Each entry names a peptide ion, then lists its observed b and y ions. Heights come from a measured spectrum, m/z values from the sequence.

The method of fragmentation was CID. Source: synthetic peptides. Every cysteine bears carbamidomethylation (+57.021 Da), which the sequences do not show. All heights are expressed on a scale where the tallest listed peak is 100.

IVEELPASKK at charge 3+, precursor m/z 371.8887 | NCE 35
213.160 = 16 "b2"
265.668 = 13 "y5(2+)"
322.211 = 5 "y6(2+)"
342.202 = 2 "b3"
362.240 = 2 "y3"
386.732 = 2 "y7(2+)"
433.277 = 3 "y4"
451.253 = 100 "y8(2+)"
471.245 = 7 "b4"
500.787 = 32 "y9(2+)"
530.330 = 9 "y5"
584.329 = 3 "b5"
643.414 = 1 "y6"

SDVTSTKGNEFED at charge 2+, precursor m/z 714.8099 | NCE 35
263.087 = 7 "y2"
302.135 = 8 "b3"
403.182 = 11 "b4"
410.156 = 18 "y3"
419.682 = 4 "y7(2+)"
445.714 = 4 "b9(2+)"
470.206 = 4 "y8(2+)"
490.214 = 5 "b5"
510.236 = 6 "b10(2+)"
513.722 = 5 "y9(2+)"
539.198 = 5 "y4"
564.246 = 18 "y10(2+)"
583.770 = 14 "b11(2+)"
591.262 = 6 "b6"
613.780 = 18 "y11(2+)"
648.291 = 100 "b12(2+)"
653.241 = 12 "y5"
671.294 = 29 "y12(2+)"
710.263 = 1 "y6"
719.357 = 4 "b7"
776.378 = 2 "b8"
838.358 = 12 "y7"
890.421 = 12 "b9"
939.405 = 13 "y8"
1019.464 = 39 "b10"
1026.438 = 15 "y9"
1127.485 = 20 "y10"
1166.532 = 25 "b11"
1226.554 = 2 "y11"
1295.575 = 2 "b12"

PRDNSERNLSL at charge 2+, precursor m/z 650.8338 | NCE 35
219.134 = 4 "y2"
254.161 = 26 "b2"
369.188 = 44 "b3"
428.207 = 26 "b7(2+)"
483.231 = 7 "b4"
485.228 = 33 "b8(2+)"
524.257 = 4 "y9(2+)"
541.771 = 15 "b9(2+)"
570.263 = 19 "b5"
585.286 = 67 "b10(2+)"
602.362 = 100 "y5"
699.306 = 44 "b6"
731.405 = 4 "y6"
818.437 = 7 "y7"
932.480 = 63 "y8"
1047.506 = 44 "y9"

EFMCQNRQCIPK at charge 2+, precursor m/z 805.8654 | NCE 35
244.166 = 8 "y2"
277.118 = 2 "b2"
357.250 = 2 "y3"
401.224 = 2 "y6(2+)"
458.245 = 2 "y7(2+)"
517.280 = 2 "y4"
547.729 = 2 "b8(2+)"
602.290 = 2 "y9(2+)"
627.744 = 6 "b9(2+)"
645.339 = 2 "y5"
667.810 = 5 "y10(2+)"
684.286 = 2 "b10(2+)"
696.248 = 1 "b5"
732.813 = 4 "b11(2+)"
741.344 = 100 "y11(2+)"
915.483 = 4 "y7"
966.392 = 3 "b7"
1043.542 = 2 "y8"
1094.451 = 3 "b8"
1203.572 = 2 "y9"
1254.481 = 4 "b9"
1334.613 = 1 "y10"
1367.565 = 65 "b10"

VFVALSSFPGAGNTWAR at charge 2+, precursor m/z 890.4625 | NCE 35
346.213 = 1 "b3"
417.250 = 2 "b4"
432.235 = 2 "y3"
530.334 = 5 "b5"
533.283 = 2 "y4"
617.366 = 5 "b6"
647.326 = 1 "y5"
682.341 = 3 "y13(2+)"
704.398 = 15 "b7"
717.860 = 6 "y14(2+)"
775.385 = 2 "y7"
832.406 = 3 "y8"
851.466 = 41 "b8"
929.459 = 100 "y9"
1005.540 = 2 "b10"
1076.527 = 32 "y10"
1163.559 = 27 "y11"
1247.642 = 2 "b13"
1250.591 = 22 "y12"
1348.690 = 2 "b14"
1363.675 = 5 "y13"
1434.712 = 2 "y14"
1534.769 = 3 "b15"
1605.806 = 2 "b16"

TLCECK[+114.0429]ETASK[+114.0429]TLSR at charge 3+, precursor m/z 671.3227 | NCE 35
215.139 = 6 "b2"
262.151 = 10 "y2"
375.235 = 9 "y3"
403.230 = 7 "y6(2+)"
438.749 = 8 "y7(2+)"
476.283 = 23 "y4"
489.272 = 12 "y8(2+)"
504.212 = 3 "b4"
518.215 = 3 "b7(2+)"
553.794 = 4 "y9(2+)"
568.739 = 6 "b8(2+)"
604.258 = 3 "b9(2+)"
647.774 = 8 "b10(2+)"
664.243 = 3 "b5"
718.421 = 7 "y5"
754.878 = 18 "y11(2+)"
768.843 = 5 "b11(2+)"
805.453 = 19 "y6"
819.367 = 40 "b12(2+)"
875.909 = 20 "b13(2+)"
876.490 = 21 "y7"
899.415 = 100 "y13(2+)"
906.381 = 7 "b6"
919.425 = 5 "b14(2+)"
955.957 = 2 "y14(2+)"
977.537 = 8 "y8"
1035.423 = 3 "b7"
1136.471 = 3 "b8"
1207.508 = 2 "b9"